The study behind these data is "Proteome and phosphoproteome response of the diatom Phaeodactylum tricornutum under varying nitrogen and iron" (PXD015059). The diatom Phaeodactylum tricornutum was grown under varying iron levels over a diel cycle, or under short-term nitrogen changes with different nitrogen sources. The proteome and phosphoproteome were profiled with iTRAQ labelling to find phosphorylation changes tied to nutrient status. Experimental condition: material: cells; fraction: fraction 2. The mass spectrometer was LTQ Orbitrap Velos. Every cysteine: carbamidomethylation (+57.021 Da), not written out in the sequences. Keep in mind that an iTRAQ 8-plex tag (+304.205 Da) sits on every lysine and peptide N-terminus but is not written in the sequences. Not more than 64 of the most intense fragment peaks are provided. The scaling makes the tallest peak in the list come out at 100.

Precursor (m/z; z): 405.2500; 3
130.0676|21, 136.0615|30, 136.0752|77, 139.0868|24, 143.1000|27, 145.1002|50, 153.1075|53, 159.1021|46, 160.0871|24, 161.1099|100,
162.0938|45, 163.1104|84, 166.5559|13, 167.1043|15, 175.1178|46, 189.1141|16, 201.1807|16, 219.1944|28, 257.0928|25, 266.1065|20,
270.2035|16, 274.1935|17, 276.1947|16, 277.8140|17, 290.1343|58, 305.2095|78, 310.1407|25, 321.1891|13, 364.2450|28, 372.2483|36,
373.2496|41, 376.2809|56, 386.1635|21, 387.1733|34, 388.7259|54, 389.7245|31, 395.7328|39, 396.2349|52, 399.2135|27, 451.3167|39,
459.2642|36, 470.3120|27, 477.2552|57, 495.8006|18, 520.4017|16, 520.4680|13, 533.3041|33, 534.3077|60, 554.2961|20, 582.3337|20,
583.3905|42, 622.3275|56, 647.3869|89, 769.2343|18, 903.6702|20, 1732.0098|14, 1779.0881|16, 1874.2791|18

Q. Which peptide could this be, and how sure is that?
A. VYLM(+15.99)LVR - good, 90%

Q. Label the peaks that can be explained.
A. 136.0752: immonium Y | 175.1178: y1 | 274.1935: y2 | 305.2095: tag ion | 376.2809: a1 | 470.3120: y4-64 | 534.3077: y4 | 583.3905: y5-64 | 647.3869: y5